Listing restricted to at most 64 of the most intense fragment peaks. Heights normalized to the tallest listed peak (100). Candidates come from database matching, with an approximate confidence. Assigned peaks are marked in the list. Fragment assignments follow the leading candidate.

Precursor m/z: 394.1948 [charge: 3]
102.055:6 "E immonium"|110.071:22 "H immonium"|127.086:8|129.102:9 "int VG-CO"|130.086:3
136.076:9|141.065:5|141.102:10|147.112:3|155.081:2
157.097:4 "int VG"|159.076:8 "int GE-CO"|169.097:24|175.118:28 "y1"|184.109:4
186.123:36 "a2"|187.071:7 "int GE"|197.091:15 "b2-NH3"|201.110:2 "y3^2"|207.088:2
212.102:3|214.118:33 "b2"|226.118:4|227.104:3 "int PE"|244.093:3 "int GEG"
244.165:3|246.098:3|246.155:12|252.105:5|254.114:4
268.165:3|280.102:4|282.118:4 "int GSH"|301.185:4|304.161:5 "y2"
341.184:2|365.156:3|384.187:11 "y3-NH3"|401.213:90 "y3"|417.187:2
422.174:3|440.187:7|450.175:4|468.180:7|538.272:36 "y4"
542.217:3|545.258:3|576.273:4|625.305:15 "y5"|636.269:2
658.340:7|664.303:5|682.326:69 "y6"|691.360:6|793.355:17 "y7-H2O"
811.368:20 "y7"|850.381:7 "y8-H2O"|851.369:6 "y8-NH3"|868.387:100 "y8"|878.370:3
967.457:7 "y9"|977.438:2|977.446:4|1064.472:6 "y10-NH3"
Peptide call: VNVGEGSHPER
Certainty: near certain, 99%
Molecular formula: C48H77N17O18 | Cleavages seen: 9 of 10 | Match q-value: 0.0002 | Precursor neutral mass: 1179.563 Da | Residues the ladder does not order: V1-N2

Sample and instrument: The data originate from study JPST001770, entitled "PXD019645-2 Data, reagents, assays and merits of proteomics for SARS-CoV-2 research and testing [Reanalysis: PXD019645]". Proteolytic enzyme: trypsin. For these measurements the instrument was Orbitrap Fusion Lumos.